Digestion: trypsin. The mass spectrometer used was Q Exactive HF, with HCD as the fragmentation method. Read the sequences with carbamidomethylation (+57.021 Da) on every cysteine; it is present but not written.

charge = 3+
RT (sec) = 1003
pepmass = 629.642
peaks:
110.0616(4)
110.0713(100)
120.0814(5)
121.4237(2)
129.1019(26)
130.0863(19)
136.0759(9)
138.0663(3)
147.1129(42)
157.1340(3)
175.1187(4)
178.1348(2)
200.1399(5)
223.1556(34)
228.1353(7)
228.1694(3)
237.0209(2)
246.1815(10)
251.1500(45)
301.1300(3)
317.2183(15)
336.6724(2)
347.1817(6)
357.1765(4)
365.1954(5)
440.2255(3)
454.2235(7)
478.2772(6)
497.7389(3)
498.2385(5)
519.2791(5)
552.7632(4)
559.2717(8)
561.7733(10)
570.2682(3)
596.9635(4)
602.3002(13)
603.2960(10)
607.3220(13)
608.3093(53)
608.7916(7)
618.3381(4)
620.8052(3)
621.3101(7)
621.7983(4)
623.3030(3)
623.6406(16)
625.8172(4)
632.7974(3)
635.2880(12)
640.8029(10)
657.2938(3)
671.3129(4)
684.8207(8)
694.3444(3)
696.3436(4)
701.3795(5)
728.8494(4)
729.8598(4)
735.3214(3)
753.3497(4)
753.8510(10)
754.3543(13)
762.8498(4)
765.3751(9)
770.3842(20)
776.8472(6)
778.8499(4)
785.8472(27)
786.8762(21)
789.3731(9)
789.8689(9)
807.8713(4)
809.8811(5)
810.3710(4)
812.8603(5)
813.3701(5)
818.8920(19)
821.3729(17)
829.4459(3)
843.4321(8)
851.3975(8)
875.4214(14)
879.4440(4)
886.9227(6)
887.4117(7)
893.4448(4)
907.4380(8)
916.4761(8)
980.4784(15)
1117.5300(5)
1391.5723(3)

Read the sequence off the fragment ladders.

The neutral mass is 1885.904 Da for the 3+ precursor at m/z 629.642.

From a start of water plus a proton (19.018), the y ions read from the C-terminal end:
y1 147.1129: +128.0951 = K
y2 246.1815: +99.0686 = V
y3 317.2183: +71.0368 = A
y5 519.2791: +202.0608 = a gap that fits A + M, or D + S (order open)
y6 618.3381: +99.0590 = V
y7 765.3751: +147.0370 = M(+15.99)
y8 893.4448: +128.0697 = Q
y9 980.4784: +87.0336 = S
y10 1117.5300: +137.0516 = H
MH+ minus the last y ion: 769.38 = a gap of unknown composition

b ions read from the N-terminal end; the starting point is a proton (1.007):
b2 251.1500: +250.1427 = a gap that fits H + L/I (order open)
b3 365.1954: +114.0454 = N
b4 478.2772: +113.0818 = L/I
b5 607.3220: +129.0448 = E
b6 770.3842: +163.0622 = Y
b7 907.4380: +137.0538 = H

So far the sequence reads <gap 250.1427>NLEYHSQM(+15.99)V<gap 202.0608>AVK, with masses in place of the unread parts. Any L could be I.

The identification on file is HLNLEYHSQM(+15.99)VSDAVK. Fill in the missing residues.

Gap 250.1427 -> HL (250.143)
Gap 202.0608 -> SD (202.059)
The whole peptide comes to 1885.899 Da, against 1885.904 measured.

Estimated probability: 99%
Ion assignments: imm(H) = 110.0713; y1-H2O = 129.1019; y1-NH3 = 130.0863; imm(Y) = 136.0759; y1 = 147.1129; int. LN-CO = 200.1399; a2 = 223.1556; int. LN = 228.1353; y2-H2O = 228.1694; y2 = 246.1815; b2 = 251.1500; int. YH = 301.1300; y3 = 317.2183; b3-H2O = 347.1817; int. NLE = 357.1765; b3 = 365.1954; b7^2 = 454.2235; b4 = 478.2772; b8^2 = 497.7389; y5 = 519.2791; b9-H2O^2 = 552.7632; y10^2 = 559.2717; b9^2 = 561.7733; b5 = 607.3220; parent-CH4SO^3 = 608.3093; y6 = 618.3381; parent-H2O^3 = 623.6406; b10^2 = 635.2880; y11^2 = 640.8029; b11^2 = 684.8207; y7-CH4SO = 701.3795; b6-NH3 = 753.3497; y7 = 765.3751; b6 = 770.3842; b13-H2O^2 = 776.8472; b13^2 = 785.8472; y14-H2O^2 = 809.8811; y14-NH3^2 = 810.3710; b14-NH3^2 = 812.8603; y14^2 = 818.8920; b14^2 = 821.3729; y8-CH4SO = 829.4459; y15-CH4SO^2 = 843.4321; y15^2 = 875.4214; a7 = 879.4440; y8 = 893.4448; b7 = 907.4380; y9-CH4SO = 916.4761; y9 = 980.4784; y10 = 1117.5300